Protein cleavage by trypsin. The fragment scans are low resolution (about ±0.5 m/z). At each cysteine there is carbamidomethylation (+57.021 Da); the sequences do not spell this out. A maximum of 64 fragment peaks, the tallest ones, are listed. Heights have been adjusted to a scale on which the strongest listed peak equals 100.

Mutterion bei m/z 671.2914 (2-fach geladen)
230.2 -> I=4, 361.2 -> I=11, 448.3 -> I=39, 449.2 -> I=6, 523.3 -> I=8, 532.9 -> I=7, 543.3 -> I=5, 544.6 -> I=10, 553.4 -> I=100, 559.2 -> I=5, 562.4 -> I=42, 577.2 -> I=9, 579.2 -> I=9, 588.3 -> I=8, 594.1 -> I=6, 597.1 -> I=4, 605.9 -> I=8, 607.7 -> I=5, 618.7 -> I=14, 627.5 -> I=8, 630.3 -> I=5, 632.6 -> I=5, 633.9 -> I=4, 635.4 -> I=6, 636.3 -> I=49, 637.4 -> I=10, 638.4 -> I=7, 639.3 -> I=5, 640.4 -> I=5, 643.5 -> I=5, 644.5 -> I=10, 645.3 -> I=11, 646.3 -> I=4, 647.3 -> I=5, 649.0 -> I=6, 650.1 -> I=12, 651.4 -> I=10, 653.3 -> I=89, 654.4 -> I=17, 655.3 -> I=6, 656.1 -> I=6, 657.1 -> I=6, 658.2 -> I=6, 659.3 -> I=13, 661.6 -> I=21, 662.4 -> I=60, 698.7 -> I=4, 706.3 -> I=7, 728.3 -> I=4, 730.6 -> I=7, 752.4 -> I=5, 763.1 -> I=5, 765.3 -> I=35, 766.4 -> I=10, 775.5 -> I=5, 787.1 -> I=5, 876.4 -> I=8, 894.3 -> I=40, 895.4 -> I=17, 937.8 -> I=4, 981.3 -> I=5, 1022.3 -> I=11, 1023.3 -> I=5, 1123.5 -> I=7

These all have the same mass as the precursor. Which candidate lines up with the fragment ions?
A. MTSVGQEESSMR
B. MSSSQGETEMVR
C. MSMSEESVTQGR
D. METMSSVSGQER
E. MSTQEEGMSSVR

E

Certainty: high, 99%
Ion assignments:
361.2: y3 +SVR
448.3: y4 +S
579.2: y5 +M
636.3: y6 +G
765.3: y7 +E
894.3: y8 +E
1022.3: y9 +Q
1123.5: y10 +T
562.4: y10++
605.9: y11++ +S
577.2: b5
706.3: b6 +E
981.3: b9 +GMS
553.4: y10-H2O++
559.2: b5-H2O
662.4: precursor-H2O++
449.2: y4 isotope
637.4: y6 isotope
766.4: y7 isotope
895.4: y8 isotope
1023.3: y9 isotope